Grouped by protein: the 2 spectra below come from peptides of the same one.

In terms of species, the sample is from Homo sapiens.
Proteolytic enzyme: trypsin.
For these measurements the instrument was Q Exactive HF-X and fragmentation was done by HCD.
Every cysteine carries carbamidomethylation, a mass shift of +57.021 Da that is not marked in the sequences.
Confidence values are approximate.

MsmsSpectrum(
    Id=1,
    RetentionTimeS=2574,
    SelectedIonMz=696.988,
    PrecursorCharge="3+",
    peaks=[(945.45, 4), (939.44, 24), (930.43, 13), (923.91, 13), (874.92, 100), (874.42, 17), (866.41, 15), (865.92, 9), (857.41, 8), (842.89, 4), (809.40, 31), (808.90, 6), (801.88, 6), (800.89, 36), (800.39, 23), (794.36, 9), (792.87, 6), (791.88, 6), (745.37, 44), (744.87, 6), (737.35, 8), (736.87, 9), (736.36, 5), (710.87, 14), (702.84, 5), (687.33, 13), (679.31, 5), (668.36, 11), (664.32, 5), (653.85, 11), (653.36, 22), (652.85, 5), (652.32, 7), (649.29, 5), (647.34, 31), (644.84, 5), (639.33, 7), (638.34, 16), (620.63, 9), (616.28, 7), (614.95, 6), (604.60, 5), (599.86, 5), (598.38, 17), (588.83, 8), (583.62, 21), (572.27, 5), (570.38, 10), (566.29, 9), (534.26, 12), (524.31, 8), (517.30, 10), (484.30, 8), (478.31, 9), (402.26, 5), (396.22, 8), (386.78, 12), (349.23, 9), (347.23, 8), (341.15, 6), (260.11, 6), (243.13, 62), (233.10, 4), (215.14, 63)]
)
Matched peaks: 215.14 -> a_2+, 243.13 -> b_2+, 260.11 -> internal MQ, 386.78 -> y_6++, 478.31 -> y_4+, 524.31 -> y_8++, 588.83 -> y_9++, 616.28 -> y_14+++, 644.84 -> y_10-NH3++, 653.36 -> y_10++, 664.32 -> precursor-H3PO4+++, 710.87 -> y_11++, 745.37 -> y_12-H3PO4++, 794.36 -> y_12++, 809.40 -> y_13-H3PO4++, 874.92 -> y_14-H3PO4++, 923.91 -> y_14++, 939.44 -> y_15-H3PO4++
Suggested sequence: LEMQS(+79.97)DEECDR(+6.02)K(+4.03)PLSR(+6.02)
Match confidence: almost certain, 99%

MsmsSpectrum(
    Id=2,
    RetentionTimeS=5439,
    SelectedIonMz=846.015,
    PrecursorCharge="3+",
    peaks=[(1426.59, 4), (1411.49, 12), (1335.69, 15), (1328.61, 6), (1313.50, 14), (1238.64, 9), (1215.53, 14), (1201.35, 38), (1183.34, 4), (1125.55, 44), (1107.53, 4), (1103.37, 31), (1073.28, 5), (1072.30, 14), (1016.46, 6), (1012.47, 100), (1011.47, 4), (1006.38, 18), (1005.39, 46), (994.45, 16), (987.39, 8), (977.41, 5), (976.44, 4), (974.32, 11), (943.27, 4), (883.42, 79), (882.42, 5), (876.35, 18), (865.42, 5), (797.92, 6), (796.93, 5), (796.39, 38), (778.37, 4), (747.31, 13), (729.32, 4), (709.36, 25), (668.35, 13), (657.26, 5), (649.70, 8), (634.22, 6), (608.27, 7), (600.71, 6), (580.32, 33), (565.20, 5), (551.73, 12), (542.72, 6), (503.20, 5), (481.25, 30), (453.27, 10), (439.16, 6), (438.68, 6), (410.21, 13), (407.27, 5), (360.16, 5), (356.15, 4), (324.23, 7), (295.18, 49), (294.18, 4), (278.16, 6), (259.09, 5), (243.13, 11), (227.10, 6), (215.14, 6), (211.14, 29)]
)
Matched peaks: 211.14 -> internal PL, 215.14 -> internal LE-CO, 227.10 -> internal EP, 243.13 -> internal LE, 259.09 -> internal EE, 278.16 -> y_2-NH3+, 295.18 -> y_2+, 324.23 -> internal PLI, 356.15 -> internal EEP, 410.21 -> y_3+, 439.16 -> b_4+, 453.27 -> internal EPLI, 481.25 -> y_4+, 565.20 -> b_6-H3PO4+, 580.32 -> y_5+, 600.71 -> b_11-H3PO4++, 649.70 -> b_11++, 657.26 -> b_12-H3PO4++, 668.35 -> y_12++, 709.36 -> y_6+, 796.39 -> y_7+, 865.42 -> y_8-H2O+, 883.42 -> y_8+, 943.27 -> b_8+, 974.32 -> b_9-H3PO4+, 994.45 -> y_9-H2O+, 1012.47 -> y_9+, 1072.30 -> b_9+, 1103.37 -> b_10-H3PO4+, 1107.53 -> y_10-H2O+, 1125.55 -> y_10+, 1183.34 -> b_10-H2O+, 1201.35 -> b_10+, 1238.64 -> y_11+, 1313.50 -> b_12-H3PO4+, 1335.69 -> y_12+, 1411.49 -> b_12+, 1426.59 -> b_13-H3PO4+
Suggested sequence: GHDEGS(+79.97)S(+79.97)LEEPLIESSEVADNR(+6.02)
Match confidence: almost certain, 99%

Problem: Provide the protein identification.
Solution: Zinc finger protein Helios (IKZF2, Q9UKS7).

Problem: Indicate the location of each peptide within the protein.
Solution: LEMQSDEECDRKPLSR (52-67), GHDEGSSLEEPLIESSEVADNR (73-94).

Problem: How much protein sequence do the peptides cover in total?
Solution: In residues: 38 of 526, or 7%.